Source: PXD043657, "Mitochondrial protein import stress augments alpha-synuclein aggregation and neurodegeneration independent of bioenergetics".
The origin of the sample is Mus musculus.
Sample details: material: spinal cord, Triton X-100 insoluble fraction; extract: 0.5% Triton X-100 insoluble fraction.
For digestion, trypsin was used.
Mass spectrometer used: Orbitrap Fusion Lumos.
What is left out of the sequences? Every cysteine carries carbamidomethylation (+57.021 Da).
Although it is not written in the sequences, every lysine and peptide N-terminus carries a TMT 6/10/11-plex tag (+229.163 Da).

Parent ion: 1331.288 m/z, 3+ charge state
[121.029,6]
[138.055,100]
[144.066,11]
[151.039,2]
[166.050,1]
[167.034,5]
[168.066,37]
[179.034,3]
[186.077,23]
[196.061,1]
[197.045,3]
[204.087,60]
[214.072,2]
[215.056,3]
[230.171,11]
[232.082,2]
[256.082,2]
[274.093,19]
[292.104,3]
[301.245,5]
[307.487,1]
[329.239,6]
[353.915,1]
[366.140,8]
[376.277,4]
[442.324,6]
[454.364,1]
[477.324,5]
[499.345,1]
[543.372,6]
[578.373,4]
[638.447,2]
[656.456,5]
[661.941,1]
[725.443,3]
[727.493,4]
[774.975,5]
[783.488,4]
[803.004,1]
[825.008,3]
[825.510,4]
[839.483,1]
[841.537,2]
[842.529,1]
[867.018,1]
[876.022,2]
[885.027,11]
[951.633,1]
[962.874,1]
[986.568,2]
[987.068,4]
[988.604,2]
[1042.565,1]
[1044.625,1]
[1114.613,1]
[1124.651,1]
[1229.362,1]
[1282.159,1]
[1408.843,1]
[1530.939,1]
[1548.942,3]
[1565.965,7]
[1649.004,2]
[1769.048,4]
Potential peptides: {"VLTLANFTTK plus an N-glycan near 2426 Da; its composition is open": "very likely, 90%"}
Peak annotations:
mz,ion
138.055,HexNAc fragment oxonium
144.066,HexNAc fragment oxonium
168.066,HexNAc-2H2O oxonium
186.077,HexNAc-H2O oxonium
204.087,HexNAc oxonium
230.171,tag ion
301.245,a1
329.239,b1
366.140,HexHexNAc oxonium
376.277,y1
442.324,b2
477.324,y2
543.372,b3
578.373,y3
638.447,b4-H2O
656.456,b4
725.443,y4
727.493,b5
783.488,Y0++
839.483,y5
841.537,b6
885.027,Y1++
986.568,Y2++
987.068,Y2++ 13C
988.604,b7
1124.651,y8
1565.965,Y0
1769.048,Y1